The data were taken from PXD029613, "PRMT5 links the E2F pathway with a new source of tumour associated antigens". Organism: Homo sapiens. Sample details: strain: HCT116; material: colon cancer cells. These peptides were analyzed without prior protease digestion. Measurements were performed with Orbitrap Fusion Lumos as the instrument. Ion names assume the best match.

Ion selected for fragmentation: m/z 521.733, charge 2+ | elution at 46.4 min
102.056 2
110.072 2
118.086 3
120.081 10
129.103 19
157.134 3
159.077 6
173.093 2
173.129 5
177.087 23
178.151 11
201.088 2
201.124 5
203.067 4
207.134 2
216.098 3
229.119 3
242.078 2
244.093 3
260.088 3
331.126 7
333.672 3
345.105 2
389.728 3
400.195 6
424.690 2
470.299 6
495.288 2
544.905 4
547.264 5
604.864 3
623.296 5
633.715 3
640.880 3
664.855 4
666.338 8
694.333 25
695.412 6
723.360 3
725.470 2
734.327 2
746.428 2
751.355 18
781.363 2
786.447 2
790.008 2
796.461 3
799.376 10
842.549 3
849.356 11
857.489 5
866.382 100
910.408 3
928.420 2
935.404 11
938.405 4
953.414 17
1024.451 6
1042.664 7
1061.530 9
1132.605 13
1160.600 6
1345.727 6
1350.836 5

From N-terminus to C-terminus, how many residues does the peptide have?
A total of 9 residues.

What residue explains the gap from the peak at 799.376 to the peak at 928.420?
The distance between the peaks is 129.044, which fits the residue mass of glutamate (E), 129.043.

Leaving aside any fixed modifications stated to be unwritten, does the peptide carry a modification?
Modifications to report: none.

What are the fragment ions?
mz,ion
177.087,y_2
799.376,y_7
928.420,y_8
244.093,b_2
400.195,b_3
547.264,b_4
694.333,b_5
751.355,b_6
866.382,b_7
953.414,b_8
159.077,y_2-H2O
331.126,y_4-H2O
781.363,y_7-H2O
910.408,y_8-H2O
734.327,b_6-NH3
849.356,b_7-NH3
424.690,b_7-H2O 2+
935.404,b_8-H2O
216.098,a_2
666.338,a_5
723.360,a_6
203.067,DS internal
242.078,GDS-H2O internal
260.088,GDS internal
102.056,imm E
120.081,imm F

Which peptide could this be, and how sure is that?
NERFFGDSA
Posterior probability: 99%

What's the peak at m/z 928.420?
m/z: 928.420 | Ion: y_8 | Description: the last 8 residues (ERFFGDSA), charge 1+

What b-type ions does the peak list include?
b2, b3, b4, b5, b6, b7 and b8.